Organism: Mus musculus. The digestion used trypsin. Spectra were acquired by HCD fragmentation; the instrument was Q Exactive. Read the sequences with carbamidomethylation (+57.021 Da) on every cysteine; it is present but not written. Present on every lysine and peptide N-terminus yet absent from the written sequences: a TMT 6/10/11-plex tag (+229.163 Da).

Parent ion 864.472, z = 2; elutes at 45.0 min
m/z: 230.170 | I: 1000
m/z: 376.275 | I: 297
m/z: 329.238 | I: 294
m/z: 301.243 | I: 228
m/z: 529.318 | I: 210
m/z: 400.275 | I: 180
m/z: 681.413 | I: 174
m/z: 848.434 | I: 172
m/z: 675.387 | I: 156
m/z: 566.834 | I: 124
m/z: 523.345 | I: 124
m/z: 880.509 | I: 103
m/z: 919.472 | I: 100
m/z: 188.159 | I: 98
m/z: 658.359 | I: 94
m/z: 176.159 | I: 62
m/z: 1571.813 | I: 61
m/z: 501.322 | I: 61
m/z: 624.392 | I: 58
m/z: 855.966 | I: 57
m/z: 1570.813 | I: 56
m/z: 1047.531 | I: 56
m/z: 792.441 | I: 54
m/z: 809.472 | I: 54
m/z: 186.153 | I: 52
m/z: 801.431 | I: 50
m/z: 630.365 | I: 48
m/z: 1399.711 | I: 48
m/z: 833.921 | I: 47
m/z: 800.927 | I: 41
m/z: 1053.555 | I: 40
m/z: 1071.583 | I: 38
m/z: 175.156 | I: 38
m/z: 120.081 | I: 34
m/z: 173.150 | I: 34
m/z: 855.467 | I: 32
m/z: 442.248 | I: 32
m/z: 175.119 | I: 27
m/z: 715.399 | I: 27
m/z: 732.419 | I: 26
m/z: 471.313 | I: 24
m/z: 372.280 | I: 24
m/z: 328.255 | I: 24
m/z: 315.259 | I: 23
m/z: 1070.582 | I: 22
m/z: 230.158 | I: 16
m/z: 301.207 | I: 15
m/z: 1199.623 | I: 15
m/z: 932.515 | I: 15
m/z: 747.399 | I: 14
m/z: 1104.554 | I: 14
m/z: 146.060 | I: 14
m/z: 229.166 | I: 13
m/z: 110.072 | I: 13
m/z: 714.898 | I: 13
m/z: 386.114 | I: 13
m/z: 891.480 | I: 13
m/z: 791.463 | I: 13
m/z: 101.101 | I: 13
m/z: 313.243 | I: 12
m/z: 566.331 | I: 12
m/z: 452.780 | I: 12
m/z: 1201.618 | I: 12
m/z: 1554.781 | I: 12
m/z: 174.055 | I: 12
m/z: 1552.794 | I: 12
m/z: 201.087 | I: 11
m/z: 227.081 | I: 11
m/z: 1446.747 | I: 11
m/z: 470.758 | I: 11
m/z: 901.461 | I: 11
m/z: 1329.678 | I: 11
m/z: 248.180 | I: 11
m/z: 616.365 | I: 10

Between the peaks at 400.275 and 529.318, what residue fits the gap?
The spacing comes out at 129.043. That corresponds to glutamate (E), residue mass 129.043.

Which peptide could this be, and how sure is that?
VAEEW(+3.99)AQGTFK
Confidence: 90%
Next best: nothing close

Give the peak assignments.
imm. F = 120.081, internal-AE = 201.087, cleaved tag = 230.170, a1+ = 301.243, b1+ = 329.238, a2+ = 372.280, y1+ = 376.275, b2+ = 400.275, a3+ = 501.322, y2+ = 523.345, b3+ = 529.318, y3+ = 624.392, a4+ = 630.365, b4+ = 658.359, y4+ = 681.413, y5-H2O+ = 791.463, y5-NH3+ = 792.441, y5+ = 809.472, b5+ = 848.434, prec-H2O++ = 855.467, prec-NH3++ = 855.966, y6+ = 880.509, a6+ = 891.480, b6-H2O+ = 901.461, b6+ = 919.472, b7+ = 1047.531, y7-NH3+ = 1053.555, y7+ = 1070.582, b8+ = 1104.554, y8+ = 1199.623, y10+ = 1399.711

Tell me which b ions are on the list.
b1, b2, b3, b4, b5, b6, b7 and b8.

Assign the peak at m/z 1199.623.
m/z 1199.623 is identified as y8+, representing the last 8 residues (EWAQGTFK), charge 1+.

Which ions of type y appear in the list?
y1, y2, y3, y4, y5, y6, y7, y8 and y10.